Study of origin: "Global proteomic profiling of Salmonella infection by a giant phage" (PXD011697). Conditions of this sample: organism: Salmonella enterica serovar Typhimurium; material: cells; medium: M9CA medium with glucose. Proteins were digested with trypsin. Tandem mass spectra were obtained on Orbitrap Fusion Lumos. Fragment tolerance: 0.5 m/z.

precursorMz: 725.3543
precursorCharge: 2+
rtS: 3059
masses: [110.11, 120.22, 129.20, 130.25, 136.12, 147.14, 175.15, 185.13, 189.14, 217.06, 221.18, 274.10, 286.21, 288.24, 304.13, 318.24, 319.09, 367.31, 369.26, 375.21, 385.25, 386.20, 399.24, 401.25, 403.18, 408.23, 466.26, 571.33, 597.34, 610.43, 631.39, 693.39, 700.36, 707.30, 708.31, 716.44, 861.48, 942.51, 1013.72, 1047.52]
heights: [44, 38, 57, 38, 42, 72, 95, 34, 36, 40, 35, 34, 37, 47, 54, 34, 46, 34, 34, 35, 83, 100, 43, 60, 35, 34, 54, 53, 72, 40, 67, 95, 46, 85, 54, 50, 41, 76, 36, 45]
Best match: SEGM(+31.99)AGNAEAVILR
Match probability: 90%
Runners-up: none close
Share of listed intensity explained: 33%
Bond coverage: 10 of 13
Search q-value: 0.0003
Peak assignments: 386.20 [y7^2+], 175.15 [y1], 942.51 [y9], 401.25 [y3], 571.33 [y5], 716.44 [precursor-H2O^2+], 288.24 [y2], 700.36 [y6], 217.06 [b2], 189.14 [a2], 1013.72 [y10], 274.10 [b3]